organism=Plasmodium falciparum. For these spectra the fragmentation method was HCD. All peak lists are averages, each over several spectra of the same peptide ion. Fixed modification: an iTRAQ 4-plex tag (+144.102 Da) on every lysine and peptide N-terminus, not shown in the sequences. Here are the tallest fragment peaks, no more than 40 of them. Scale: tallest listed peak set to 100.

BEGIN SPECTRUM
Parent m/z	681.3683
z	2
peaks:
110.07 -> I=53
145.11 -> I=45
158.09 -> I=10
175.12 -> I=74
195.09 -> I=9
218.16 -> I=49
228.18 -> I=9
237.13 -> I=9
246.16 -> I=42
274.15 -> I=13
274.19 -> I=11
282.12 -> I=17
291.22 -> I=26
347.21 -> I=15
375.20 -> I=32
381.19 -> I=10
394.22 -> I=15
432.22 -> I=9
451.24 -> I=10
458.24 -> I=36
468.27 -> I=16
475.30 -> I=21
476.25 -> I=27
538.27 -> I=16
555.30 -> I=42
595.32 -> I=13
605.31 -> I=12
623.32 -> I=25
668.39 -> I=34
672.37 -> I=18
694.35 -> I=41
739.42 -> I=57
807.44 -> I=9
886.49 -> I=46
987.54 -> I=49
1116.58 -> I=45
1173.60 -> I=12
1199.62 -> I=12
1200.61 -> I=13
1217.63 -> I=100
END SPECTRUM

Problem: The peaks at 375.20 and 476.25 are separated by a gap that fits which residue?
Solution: Between the peaks lies a gap of 101.05, matching threonine (T), for which the residue mass is 101.05.

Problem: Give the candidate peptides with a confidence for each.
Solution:
* TETFAISGHVR - 99%

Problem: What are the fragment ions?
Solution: y1 +R = 175.12, y2 +V = 274.19, y4 +GH = 468.27, y5 +S = 555.30, y6 +I = 668.39, y7 +A = 739.42, y8 +F = 886.49, y9 +T = 987.54, y10 +E = 1116.58, b1 +T = 246.16, b2 +E = 375.20, b3 +T = 476.25, b4 +F = 623.32, b5 +A = 694.35, b6 +I = 807.44, y1-NH3 = 158.09, y3-NH3 = 394.22, y4-NH3 = 451.24, y5-NH3 = 538.27, b3-H2O = 458.24, b4-H2O = 605.31, a1 = 218.16, a2 = 347.21, a4 = 595.32, prec-H2O²⁺ = 672.37, int. GH = 195.09, int. HV = 237.13, int. SGH = 282.12, int. SGHV = 381.19, imm. H = 110.07, tag ion = 145.11